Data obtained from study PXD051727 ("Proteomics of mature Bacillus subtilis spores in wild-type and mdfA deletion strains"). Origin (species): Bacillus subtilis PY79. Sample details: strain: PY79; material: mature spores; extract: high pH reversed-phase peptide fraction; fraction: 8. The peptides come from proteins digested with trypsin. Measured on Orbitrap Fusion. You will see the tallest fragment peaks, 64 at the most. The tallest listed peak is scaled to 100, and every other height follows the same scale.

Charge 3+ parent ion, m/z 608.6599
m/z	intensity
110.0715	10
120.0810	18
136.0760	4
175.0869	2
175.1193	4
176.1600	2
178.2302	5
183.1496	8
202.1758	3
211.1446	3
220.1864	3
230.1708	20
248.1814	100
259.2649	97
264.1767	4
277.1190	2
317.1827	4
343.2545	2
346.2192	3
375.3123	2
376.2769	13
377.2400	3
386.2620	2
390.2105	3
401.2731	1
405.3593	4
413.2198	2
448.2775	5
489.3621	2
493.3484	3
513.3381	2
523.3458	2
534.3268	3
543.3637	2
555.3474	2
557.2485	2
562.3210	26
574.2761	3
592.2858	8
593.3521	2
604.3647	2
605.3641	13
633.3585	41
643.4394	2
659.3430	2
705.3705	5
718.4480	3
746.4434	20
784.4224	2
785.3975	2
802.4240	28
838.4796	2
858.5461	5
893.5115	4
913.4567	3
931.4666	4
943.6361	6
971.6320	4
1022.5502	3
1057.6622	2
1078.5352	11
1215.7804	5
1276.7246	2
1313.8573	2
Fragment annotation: 175.1193 is y(1)+, 390.2105 is y(3)+, 592.2858 is y(4)+, 705.3705 is y(5)+, 802.4240 is y(6)+, 931.4666 is y(7)+, 1078.5352 is y(8)+, 377.2400 is b(1)+, 448.2775 is b(2)+, 562.3210 is b(3)+, 633.3585 is b(4)+, 746.4434 is b(5)+, 893.5115 is b(6)+, 1022.5502 is b(7)+, 574.2761 is y(4)-H2O+, 785.3975 is y(6)-NH3+, 913.4567 is y(7)-H2O+, 534.3268 is a(3)+, 605.3641 is a(4)+, 718.4480 is a(5)+, 413.2198 is PLW[Oxidation] internal, 120.0810 is F immonium, 230.1708 is tag ion
Candidate peptides:
- [TMT6plex]-FANAIFEPLW[Oxidation]TNR (confidence 0.90)
PTMs: a TMT 6/10/11-plex tag on the N-terminus and oxidation on W10 | Molecular formula: C83[13C]4H127N20[15N]O22 | Theoretical neutral mass: 1822.9569 Da | Share of listed intensity explained: 42% | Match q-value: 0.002 | Protein: Glucose-6-phosphate 1-dehydrogenase (zwf, P54547) | Protein positions: 194-206 | Measured neutral mass: 1822.958 Da